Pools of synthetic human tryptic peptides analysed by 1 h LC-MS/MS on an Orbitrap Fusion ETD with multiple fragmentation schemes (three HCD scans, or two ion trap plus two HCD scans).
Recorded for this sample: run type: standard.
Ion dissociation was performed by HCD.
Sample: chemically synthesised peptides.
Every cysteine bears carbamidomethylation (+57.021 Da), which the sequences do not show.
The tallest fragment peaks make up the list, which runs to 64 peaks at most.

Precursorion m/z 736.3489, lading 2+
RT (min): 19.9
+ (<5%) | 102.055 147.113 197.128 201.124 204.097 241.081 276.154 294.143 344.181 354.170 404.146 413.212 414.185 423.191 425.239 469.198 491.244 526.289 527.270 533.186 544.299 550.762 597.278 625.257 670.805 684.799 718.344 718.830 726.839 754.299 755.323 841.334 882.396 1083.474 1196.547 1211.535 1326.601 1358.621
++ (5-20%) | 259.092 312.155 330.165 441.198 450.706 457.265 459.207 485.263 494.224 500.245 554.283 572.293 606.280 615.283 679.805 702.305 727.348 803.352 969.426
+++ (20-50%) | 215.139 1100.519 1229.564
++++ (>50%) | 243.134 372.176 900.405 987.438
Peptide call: LEEISPTSDSHEK
Estimated probability: 99%
Alternatives: none close
Mods: none; Molecular formula: C61H98N16O26; Theoretical neutral mass: 1470.6838 Da; Intensity explained: 89%; Bond coverage: 11 of 12; Measured neutral mass: 1470.683 Da
Assignments: y9 at 987.438; y8 at 900.405; b3 at 372.176; b2 at 243.134; y10 at 1100.519; a2 at 215.139; y11 at 1229.564; b4 at 485.263; y11-18^2 at 606.280; b5 at 572.293; a4 at 457.265; int(EEIS) at 459.207; y9^2 at 494.224; y4 at 500.245; y8^2 at 450.706; int(EE) at 259.092; prec-18^2 at 727.348; y12^2 at 679.805; y9-18 at 969.426; int(EIS-18) at 312.155; y7 at 803.352; int(EIS) at 330.165; b5-18 at 554.283; y6 at 702.305; y12-18^2 at 670.805; y8-18 at 882.396; y3 at 413.212; a5 at 544.299; y10^2 at 550.762; b3-18 at 354.170; int(IS) at 201.124; y2 at 276.154; a3 at 344.181; b11 at 1196.547; y1 at 147.113; int(EE-18) at 241.081; y12 at 1358.621; int(PTSDSH) at 625.257; E immonium at 102.055